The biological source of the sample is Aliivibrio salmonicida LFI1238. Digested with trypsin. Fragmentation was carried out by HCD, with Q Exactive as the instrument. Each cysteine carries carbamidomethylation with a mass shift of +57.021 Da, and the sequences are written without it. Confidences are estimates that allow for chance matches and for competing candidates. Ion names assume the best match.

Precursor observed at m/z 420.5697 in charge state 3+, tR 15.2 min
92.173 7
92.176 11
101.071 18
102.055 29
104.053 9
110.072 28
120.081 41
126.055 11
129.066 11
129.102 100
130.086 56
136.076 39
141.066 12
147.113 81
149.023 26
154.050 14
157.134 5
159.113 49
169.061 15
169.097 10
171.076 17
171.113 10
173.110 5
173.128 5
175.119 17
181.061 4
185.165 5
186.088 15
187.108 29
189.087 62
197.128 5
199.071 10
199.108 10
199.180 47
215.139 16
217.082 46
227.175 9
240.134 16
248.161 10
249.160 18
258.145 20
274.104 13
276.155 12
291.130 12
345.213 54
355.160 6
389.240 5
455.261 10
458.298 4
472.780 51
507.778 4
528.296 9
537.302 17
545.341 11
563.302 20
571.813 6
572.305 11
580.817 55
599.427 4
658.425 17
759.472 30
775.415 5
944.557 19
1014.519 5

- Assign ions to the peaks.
  147.11 = y1+ +K, 276.16 = y2+ +E, 389.24 = y3+ +L, 545.34 = y4+ +R, 658.43 = y5+ +L, 759.47 = y6+ +T, 944.56 = y8+ +GQ, 472.78 = y8++, 537.30 = y9++ +E, 580.82 = y10++ +S, 187.11 = b2+ +VS, 129.10 = y1-H2O+, 130.09 = y1-NH3+, 258.15 = y2-H2O+, 528.30 = y9-H2O++, 571.81 = y10-H2O++, 572.31 = y10-NH3++, 169.10 = b2-H2O+, 355.16 = b4-H2O+, 159.11 = a2+, 274.10 = internal SEG, 101.07 = imm. Q, 102.06 = imm. E

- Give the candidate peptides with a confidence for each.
  VSEGQTLRLEK
Reliability: very strong, 99%